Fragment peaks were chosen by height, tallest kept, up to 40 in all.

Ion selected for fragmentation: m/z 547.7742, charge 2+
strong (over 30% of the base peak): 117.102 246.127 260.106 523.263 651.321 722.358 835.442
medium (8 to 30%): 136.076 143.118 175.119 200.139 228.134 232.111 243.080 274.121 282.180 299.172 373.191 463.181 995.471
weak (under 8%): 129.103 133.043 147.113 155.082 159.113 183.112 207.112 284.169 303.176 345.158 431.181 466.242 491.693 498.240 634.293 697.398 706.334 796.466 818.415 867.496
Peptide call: VC[Carbamidomethyl]IAQGYQR (prob. 99%)
Modifications: carbamidomethylation on C2; Formula: C46H75N15O14S; Monoisotopic mass: 1093.5339 Da; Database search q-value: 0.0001; Order not fixed by the main ion series: none
Explained peaks:
ion	m/z
y6	722.358
b2	260.106
y7	835.442
y5	651.321
y4	523.263
internal C[Carbamidomethyl]I-28	246.127
a2	232.111
y1	175.119
b3	373.191
internal C[Carbamidomethyl]I	274.121
y8	995.471
immonium Y	136.076
internal C[Carbamidomethyl]IA	345.158
y5-17	634.293
immonium C(cam)	133.043
y8^2	498.240
y3	466.242
y2	303.176
y7-17	818.415

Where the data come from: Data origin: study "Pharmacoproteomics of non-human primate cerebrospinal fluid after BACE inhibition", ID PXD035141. Sample organism: Macaca mulatta. Recorded for this sample: material: cerebrospinal fluid. Digestion enzyme: trypsin. How were the spectra acquired? On Q Exactive, using HCD.